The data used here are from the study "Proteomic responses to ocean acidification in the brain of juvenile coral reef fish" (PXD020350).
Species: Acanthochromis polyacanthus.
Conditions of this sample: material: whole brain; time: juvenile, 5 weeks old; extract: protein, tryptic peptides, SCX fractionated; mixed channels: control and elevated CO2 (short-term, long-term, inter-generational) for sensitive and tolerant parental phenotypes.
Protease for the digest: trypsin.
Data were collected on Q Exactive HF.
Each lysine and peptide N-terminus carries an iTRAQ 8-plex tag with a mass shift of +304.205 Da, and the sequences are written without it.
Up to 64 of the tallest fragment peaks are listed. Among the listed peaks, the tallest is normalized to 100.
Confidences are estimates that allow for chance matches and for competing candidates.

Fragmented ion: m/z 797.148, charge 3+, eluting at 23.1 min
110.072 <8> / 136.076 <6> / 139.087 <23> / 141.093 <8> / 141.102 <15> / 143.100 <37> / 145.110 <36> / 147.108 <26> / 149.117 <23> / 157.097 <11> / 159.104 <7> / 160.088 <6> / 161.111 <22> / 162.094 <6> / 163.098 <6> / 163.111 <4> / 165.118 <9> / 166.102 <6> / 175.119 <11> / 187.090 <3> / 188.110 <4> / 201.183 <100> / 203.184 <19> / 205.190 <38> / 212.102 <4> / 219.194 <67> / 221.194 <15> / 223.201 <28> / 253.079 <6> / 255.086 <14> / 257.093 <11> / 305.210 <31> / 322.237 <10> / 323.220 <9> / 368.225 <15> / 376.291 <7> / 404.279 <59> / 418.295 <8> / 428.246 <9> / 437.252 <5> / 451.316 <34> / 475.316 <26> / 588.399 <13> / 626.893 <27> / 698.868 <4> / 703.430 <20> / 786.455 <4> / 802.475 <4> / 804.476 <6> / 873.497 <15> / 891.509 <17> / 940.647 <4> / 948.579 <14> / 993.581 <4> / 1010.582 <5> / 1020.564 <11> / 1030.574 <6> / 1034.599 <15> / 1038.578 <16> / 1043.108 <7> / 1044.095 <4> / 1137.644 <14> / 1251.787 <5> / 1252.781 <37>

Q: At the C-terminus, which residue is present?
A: K (lysine).

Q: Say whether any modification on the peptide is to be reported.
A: No.

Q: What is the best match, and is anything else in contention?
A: VALDTSFVPNTGKK
Match probability: 90%
Next best: LGLDTSFVPNTGKK, 10%
Another sequence also explains some of the peaks.

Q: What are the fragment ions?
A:
m/z 305.210: intact tag
m/z 376.291: a1
m/z 404.279: b1
m/z 451.316: y1
m/z 475.316: b2
m/z 588.399: b3
m/z 626.893: y6(2+)
m/z 703.430: b4
m/z 786.455: b5-18
m/z 802.475: internal PNTGK
m/z 804.476: b5
m/z 873.497: b6-18
m/z 891.509: b6
m/z 940.647: y3
m/z 993.581: y13(2+)
m/z 1010.582: a7
m/z 1020.564: b7-18
m/z 1038.578: b7
m/z 1137.644: b8
m/z 1252.781: y6

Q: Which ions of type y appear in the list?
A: y1, y3, y6 and y13.

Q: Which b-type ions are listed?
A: b1, b2, b3, b4, b5, b6, b7 and b8.

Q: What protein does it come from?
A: Non-selective voltage-gated ion channel VDAC3 (A0A3Q1F717), residues 127 to 140 (shared; other genes: 4).